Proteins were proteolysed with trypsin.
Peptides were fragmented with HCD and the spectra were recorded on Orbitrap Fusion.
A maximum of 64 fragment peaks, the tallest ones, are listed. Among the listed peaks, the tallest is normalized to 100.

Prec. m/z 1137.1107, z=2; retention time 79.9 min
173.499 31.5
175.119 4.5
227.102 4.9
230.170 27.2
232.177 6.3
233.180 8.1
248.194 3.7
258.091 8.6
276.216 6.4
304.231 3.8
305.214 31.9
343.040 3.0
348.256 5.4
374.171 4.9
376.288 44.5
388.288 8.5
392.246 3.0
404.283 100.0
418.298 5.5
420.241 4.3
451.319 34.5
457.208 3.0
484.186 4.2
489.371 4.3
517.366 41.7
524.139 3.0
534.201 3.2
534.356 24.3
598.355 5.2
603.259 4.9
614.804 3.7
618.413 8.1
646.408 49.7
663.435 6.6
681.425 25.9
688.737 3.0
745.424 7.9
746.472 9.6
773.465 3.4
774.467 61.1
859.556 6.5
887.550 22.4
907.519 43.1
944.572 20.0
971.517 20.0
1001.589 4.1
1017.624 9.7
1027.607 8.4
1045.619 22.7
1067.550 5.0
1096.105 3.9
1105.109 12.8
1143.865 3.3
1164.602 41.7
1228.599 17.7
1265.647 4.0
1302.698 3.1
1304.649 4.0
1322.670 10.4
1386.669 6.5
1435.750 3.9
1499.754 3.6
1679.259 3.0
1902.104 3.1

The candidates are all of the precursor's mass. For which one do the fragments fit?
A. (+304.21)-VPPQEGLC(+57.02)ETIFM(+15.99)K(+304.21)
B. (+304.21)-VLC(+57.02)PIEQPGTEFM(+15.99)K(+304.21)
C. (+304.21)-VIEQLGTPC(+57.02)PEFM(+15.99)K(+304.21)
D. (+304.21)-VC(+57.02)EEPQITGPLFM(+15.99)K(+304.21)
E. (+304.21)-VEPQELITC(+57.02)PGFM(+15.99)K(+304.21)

Candidate C. b and y ions with a match: 4 for A, 8 for B, 16 for C, 4 for D and 4 for E.

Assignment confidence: 99%
Fragment annotation:
451.319: y1
598.355: y2
745.424: y3
971.517: y5
1228.599: y7
614.804: y7^2
1386.669: y9
1499.754: y10
404.283: b1
517.366: b2
646.408: b3
774.467: b4
887.550: b5
944.572: b6
1045.619: b7
1302.698: b9
534.356: y2-CH4SO
681.425: y3-CH4SO
907.519: y5-CH4SO
1067.550: y6-CH4SO
1164.602: y7-CH4SO
1265.647: y8-CH4SO
1322.670: y9-CH4SO
1435.750: y10-CH4SO
1027.607: b7-H2O
376.288: a1
489.371: a2
618.413: a3
746.472: a4
859.556: a5
1017.624: a7
1105.109: parent-CH4SO^2
227.102: PE internal
258.091: PC(+57.02) internal
374.171: PEF internal
484.186: PC(+57.02)PE internal
534.201: C(+57.02)PEF internal
305.214: cleaved tag